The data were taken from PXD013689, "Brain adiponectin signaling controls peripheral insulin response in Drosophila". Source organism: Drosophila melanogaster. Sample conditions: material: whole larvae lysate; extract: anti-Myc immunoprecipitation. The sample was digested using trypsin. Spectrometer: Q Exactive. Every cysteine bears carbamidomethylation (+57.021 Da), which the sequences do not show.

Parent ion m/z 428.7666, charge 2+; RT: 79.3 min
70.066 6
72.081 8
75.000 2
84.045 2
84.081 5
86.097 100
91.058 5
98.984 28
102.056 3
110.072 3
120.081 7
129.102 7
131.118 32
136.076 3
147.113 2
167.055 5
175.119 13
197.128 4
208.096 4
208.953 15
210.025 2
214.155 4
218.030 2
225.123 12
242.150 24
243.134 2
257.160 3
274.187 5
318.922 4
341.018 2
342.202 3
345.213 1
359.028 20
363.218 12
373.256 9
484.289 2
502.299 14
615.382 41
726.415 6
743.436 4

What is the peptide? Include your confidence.
LQLEVVR - 99%

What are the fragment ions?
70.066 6 ?
72.081 8 immonium V
75.000 2 ?
84.045 2 immonium E-H2O
84.081 5 ?
86.097 100 immonium L/I
91.058 5 ?
98.984 28 ?
102.056 3 immonium E
110.072 3 ?
120.081 7 ?
129.102 7 ?
131.118 32 ?
136.076 3 ?
147.113 2 ?
167.055 5 ?
175.119 13 y1
197.128 4 ?
208.096 4 ?
208.953 15 ?
210.025 2 ?
214.155 4 a2
218.030 2 ?
225.123 12 b2-NH3
242.150 24 b2
243.134 2 int. LE
257.160 3 y2-NH3
274.187 5 y2
318.922 4 ?
341.018 2 ?
342.202 3 int. LEV
345.213 1 ?
359.028 20 ?
363.218 12 y6-H2O^2
373.256 9 y3
484.289 2 y4-H2O
502.299 14 y4
615.382 41 y5
726.415 6 y6-NH3
743.436 4 y6

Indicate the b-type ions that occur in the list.
b2.